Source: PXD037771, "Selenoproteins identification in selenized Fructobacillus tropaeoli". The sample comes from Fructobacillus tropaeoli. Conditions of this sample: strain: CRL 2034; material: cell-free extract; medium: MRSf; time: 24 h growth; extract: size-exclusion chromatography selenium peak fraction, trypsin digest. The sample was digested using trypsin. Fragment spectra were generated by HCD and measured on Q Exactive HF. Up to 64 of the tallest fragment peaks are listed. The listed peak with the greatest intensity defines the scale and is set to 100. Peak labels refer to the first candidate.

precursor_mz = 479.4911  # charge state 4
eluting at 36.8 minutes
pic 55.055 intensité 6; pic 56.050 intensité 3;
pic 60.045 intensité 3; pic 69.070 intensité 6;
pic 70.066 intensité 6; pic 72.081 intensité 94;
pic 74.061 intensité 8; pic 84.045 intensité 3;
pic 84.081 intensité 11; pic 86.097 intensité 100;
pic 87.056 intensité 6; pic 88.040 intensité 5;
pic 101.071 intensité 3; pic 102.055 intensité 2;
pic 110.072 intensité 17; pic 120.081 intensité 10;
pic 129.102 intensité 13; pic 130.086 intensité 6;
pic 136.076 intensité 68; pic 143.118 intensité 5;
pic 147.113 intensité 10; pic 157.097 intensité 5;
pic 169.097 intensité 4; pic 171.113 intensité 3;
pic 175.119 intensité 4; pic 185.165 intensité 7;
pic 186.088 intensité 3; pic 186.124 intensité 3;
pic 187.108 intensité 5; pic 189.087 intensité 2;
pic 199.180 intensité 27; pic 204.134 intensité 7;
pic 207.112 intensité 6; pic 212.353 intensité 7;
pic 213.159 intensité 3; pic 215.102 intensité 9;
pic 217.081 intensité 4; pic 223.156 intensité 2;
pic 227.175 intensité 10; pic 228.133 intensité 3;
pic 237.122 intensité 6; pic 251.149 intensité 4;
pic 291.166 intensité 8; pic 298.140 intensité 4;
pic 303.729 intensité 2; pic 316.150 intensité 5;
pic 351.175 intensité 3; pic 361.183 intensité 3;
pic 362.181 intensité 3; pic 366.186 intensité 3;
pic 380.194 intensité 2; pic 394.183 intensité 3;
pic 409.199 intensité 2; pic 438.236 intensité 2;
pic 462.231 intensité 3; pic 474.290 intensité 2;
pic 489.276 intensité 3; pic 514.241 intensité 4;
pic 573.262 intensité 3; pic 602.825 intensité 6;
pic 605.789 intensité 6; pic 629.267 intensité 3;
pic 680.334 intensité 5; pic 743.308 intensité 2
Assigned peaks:
m/z 60.045: Imm-S
m/z 72.081: Imm-V
m/z 74.061: y1^2
m/z 84.081: Imm-K-NH3
m/z 86.097: Imm-L/I
m/z 88.040: Imm-D
m/z 110.072: Imm-H
m/z 120.081: Imm-F
m/z 129.102: y1-H2O
m/z 130.086: y1-NH3
m/z 136.076: Imm-Y
m/z 147.113: y1
m/z 185.165: int. IV-CO
m/z 186.088: int. GGA
m/z 186.124: y2-H2O
m/z 187.108: y2-NH3
m/z 189.087: int. DT-CO
m/z 199.180: a2
m/z 204.134: y2
m/z 213.159: int. IV
m/z 215.102: int. VD
m/z 217.081: int. DT
m/z 227.175: b2
m/z 291.166: y3
m/z 298.140: int. VDT-H2O
m/z 316.150: int. VDT
m/z 409.199: y9^2
m/z 438.236: y4
m/z 605.789: y14^2
m/z 680.334: y8
Likeliest peptide: IIVDTYGGAAHHGGGAFSGK - 90%
Chemical formula: C85H127N25O26 | Intensity explained: 78% | Order taken from the database: V3-Y6, G7-H11, G13-A16